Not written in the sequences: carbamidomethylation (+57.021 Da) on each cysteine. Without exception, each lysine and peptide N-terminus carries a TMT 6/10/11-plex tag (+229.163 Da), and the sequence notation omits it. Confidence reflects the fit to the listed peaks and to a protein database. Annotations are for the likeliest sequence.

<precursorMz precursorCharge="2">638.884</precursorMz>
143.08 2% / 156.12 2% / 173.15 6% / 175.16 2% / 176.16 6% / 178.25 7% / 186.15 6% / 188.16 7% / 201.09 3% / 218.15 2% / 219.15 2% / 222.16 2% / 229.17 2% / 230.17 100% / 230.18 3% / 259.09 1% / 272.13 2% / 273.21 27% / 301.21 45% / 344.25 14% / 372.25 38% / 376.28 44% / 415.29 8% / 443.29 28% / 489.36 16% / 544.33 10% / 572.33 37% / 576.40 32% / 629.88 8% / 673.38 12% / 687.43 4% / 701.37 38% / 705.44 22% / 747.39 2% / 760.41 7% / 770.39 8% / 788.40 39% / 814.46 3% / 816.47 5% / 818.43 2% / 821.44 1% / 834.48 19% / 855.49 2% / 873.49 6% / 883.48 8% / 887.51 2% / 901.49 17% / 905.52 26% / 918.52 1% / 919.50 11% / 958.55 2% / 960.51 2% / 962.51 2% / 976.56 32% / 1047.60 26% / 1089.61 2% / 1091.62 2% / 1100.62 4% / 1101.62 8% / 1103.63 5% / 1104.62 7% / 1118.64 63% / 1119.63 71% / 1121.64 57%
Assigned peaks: tag ion at 230.17, b1 at 301.21, y1 at 376.28, b6 at 788.40, b5 at 701.37, b2 at 372.25, b4 at 572.33, y3 at 576.40, y7 at 976.56, b3 at 443.29, a1 at 273.21, y6 at 905.52, y4 at 705.44, y5 at 834.48, b7 at 901.49, y2 at 489.36, a2 at 344.25, a5 at 673.38, a4 at 544.33, b6-H2O at 770.39, b7-H2O at 883.48, a3 at 415.29, precursor-H2O^2 at 629.88, a6 at 760.41, a7 at 873.49, y5-H2O at 816.47, y4-H2O at 687.43, int. AE at 201.09, y7-H2O at 958.55, int. AA at 143.08, int. AAE at 272.13, y6-H2O at 887.51, int. EE at 259.09
What it could be:
- AAAEESLK (prob. 99%)
PTMs: only the fixed ones; Formula: C50[13C]8H99N11[15N]2O18; Monoisotopic mass: 1275.7440 Da; Share of listed intensity explained: 68%; Cleavages seen: 7 of 7; Source protein: Diguanylate cyclase and metal dependent phosphohydrolase (Dhaf_4565, B8FWR8); Organism: Desulfitobacterium hafniense; Measured neutral mass: 1275.753 Da; Order not fixed by the main ion series: none

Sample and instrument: Origin (species): Desulfitobacterium hafniense DCB-2. Conditions of this sample: strain: DCB-2; material: cells; extract: OFF-Gel peptide fraction; fraction: 02. Proteolysis: trypsin. For these measurements the instrument was Orbitrap Fusion Lumos and fragmentation was done by HCD.